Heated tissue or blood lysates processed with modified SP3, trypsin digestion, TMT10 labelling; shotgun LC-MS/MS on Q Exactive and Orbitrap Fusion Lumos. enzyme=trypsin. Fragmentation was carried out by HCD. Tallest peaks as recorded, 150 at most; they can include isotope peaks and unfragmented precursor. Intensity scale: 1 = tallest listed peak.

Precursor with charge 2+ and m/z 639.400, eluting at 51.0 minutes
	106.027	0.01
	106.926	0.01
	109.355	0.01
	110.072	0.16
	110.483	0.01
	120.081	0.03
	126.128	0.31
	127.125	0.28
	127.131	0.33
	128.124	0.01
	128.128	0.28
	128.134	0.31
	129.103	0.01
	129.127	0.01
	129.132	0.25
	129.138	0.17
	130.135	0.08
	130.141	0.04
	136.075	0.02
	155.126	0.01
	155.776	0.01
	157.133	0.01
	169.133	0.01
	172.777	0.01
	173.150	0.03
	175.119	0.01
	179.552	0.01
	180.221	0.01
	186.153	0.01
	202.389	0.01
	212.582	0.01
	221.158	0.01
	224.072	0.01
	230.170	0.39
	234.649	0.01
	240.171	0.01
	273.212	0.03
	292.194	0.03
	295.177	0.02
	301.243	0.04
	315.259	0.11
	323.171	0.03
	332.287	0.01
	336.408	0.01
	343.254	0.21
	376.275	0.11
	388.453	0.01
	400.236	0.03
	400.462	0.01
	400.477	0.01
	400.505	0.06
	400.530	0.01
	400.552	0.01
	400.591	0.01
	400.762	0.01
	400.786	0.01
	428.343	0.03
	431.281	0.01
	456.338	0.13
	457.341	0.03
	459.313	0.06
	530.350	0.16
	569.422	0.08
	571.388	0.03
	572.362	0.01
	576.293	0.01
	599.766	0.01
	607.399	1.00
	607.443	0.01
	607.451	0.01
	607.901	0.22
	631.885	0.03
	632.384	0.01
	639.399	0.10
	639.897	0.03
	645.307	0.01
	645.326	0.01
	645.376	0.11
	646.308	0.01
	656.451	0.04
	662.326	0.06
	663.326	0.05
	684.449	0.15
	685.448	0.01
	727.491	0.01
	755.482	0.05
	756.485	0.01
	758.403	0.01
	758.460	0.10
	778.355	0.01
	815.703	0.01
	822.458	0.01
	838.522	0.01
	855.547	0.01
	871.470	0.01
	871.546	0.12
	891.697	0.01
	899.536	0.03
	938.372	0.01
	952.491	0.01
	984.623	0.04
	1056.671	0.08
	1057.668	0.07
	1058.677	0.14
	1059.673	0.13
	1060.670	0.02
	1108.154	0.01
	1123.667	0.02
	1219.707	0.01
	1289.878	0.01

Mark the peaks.
376.275	y1
822.458	y5
343.254	b1
456.338	b2
569.422	b3
684.449	b4
755.482	b5
459.313	y2-64
530.350	y3-64
645.376	y4-64
758.460	y5-64
871.546	y6-64
838.522	b6-64
315.259	a1
428.343	a2
656.451	a4
727.491	a5
607.399	p-64^2
639.399	p^2
230.170	intact tag
126.128	tag reporter
127.125	tag reporter
127.131	tag reporter
128.124	tag reporter
128.128	tag reporter
128.134	tag reporter
129.127	tag reporter
129.132	tag reporter
129.138	tag reporter
130.135	tag reporter
130.141	tag reporter
457.341	b2+i
607.901	p-64^2+i
639.897	p^2+i
685.448	b4+i
756.485	b5+i

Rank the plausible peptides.
(+229.16)-LLLDAM(+15.99)K(+229.16) [secure]

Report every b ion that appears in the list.
b1, b2, b3, b4 and b5.

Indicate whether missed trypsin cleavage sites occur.
None present.